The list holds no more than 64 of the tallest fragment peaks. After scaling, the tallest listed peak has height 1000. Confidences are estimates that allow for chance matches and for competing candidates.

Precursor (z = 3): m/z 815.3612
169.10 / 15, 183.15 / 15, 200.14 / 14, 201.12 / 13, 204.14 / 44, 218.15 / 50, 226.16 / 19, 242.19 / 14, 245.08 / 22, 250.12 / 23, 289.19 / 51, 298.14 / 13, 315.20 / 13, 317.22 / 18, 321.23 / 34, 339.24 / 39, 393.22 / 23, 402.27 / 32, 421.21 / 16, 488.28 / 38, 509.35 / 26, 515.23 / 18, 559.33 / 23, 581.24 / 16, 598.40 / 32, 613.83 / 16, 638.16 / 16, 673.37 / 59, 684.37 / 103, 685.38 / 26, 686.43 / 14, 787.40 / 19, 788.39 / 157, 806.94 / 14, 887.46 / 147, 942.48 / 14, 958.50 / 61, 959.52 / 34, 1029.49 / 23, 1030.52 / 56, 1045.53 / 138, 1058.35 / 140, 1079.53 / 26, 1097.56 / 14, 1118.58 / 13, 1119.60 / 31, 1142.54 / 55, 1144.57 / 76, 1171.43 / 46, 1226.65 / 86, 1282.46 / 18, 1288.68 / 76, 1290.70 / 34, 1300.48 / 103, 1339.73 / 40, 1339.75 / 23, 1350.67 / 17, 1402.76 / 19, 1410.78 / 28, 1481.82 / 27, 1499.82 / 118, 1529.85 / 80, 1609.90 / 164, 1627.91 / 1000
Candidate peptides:
* YSGIC(cam)C(cam)SDDLEVSAVDNAGNIGK - 99%
Mods: carbamidomethylation on C5 and carbamidomethylation on C6 | Elemental formula: C99H158N28O40S2 | Share of listed intensity explained: 28% | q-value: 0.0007 | Protein match: Si:ch211-113d11.5 (si:ch211-113d11.5, A0A140LH96) | Measured neutral mass: 2443.062 Da | Order not shown by the fragments: Y1-I4, C6-D9, G19-N20, G22-K23
Assignments:
y2: 204.14
y3: 317.22
y5: 488.28
y6: 559.33
y7: 673.37
y8: 788.39
y9: 887.46
y10: 958.50
y11: 1045.53
b4: 421.21
b5: 581.24
b9: 1058.35
b10: 1171.43
b11: 1300.48
b11-H2O: 1282.46
a4: 393.22

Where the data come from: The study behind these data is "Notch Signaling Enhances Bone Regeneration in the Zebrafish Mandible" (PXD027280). Material from Danio rerio was analysed. Homogenized mandible tissue protein (200 µg) digested by FASP with LysC and trypsin, C18 desalted; nanoUPLC 180 min reversed-phase gradient on Q Exactive HF, positive ESI, Top15 data-dependent HCD. Conditions of this sample: material: regenerating mandible tissue. For digestion, trypsin was used. Instrument = Q Exactive HF. The peak lists were processed by MaxQuant, which moves fragments of known charge to their 1+ m/z.